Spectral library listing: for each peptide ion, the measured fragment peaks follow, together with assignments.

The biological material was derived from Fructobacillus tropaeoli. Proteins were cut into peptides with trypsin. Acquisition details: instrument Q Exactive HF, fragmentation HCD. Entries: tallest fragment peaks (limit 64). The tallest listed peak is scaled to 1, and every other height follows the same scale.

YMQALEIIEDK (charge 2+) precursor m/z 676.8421
56.05 0.06
69.07 0.04
70.07 0.18
72.08 0.60
84.05 0.24 immonium E-H2O
84.08 0.05 immonium K-NH3
86.10 1.00 immonium L/I
101.07 0.64 immonium Q
102.06 0.19 immonium E
104.05 0.20 immonium M
110.07 0.07
120.08 0.11
129.10 0.11 y1-H2O
130.09 0.06 y1-NH3
136.08 0.81 immonium Y
147.11 0.15 y1
149.07 0.07
155.08 0.03
169.10 0.05
175.12 0.06
182.09 0.03
183.15 0.03
199.18 0.16 int II-CO
200.10 0.10 int QA
201.12 0.25
215.14 0.05 int LE-CO
219.11 0.85
227.17 0.04 int II
229.12 0.63
242.15 0.05
243.13 0.18 int LE
244.13 0.04 y2-H2O
260.11 0.11 int MQ
262.14 0.22 y2
267.12 0.86 a2
291.17 0.06
295.11 0.16 b2
296.16 0.05
303.71 0.06
303.75 0.14
312.14 0.05
313.19 0.05 int QAL
314.17 0.09 int ALE
331.14 0.06 int MQA
342.20 0.19
356.22 0.09 int LEI
373.17 0.15 y3-H2O
391.18 0.13 y3
423.17 0.15 b3
425.20 0.09
427.25 0.10 int ALEI
439.23 0.03
442.23 0.05 int QALE
471.25 0.04 int IIED
501.30 0.07
504.27 0.18 y4
538.29 0.06
555.31 0.04
617.35 0.10 y5
668.34 0.05
705.37 0.06
714.58 0.05
746.39 0.08 y6
859.46 0.03
Probability: 0.99

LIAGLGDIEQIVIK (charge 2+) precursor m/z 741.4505
69.07 0.02
70.07 0.04
72.08 0.07 immonium V
84.04 0.01 immonium E-H2O
84.08 0.02 immonium K-NH3
86.10 1.00 immonium L/I
86.10 0.02
101.07 0.01 immonium Q
120.08 0.15
129.07 0.01 int AG
129.10 0.03 y1-H2O
130.09 0.02 y1-NH3
143.12 0.04 int GL-CO
147.11 0.08 y1
171.11 0.04 int GL
185.13 0.02 int IA
197.13 0.01
199.18 0.59 a2
205.10 0.01
214.15 0.01 int QI-CO
227.18 0.30 b2
233.16 0.01
239.18 0.01
242.15 0.13 int QI
243.13 0.01 int IE
258.11 0.01 int EQ
260.20 0.06 y2
267.24 0.02
270.14 0.01
284.20 0.02
286.14 0.02 int LGD
295.24 0.02
298.21 0.04 b3
299.17 0.01 int AGLG
303.74 0.06
317.22 0.01
318.18 0.03
327.24 0.06 a4
343.16 0.02 int GLGD
355.23 0.11 b4
359.26 0.06 y3
367.23 0.01
371.19 0.03 int IEQ
396.19 0.02
412.26 0.01
414.20 0.03
423.29 0.01
440.32 0.03
464.28 0.02
470.26 0.01 int EQIV
472.35 0.03 y4
486.21 0.01 int DIEQ
527.28 0.01
600.40 0.02 y5
656.33 0.01
713.79 0.02
729.45 0.03 y6
Probability: 0.99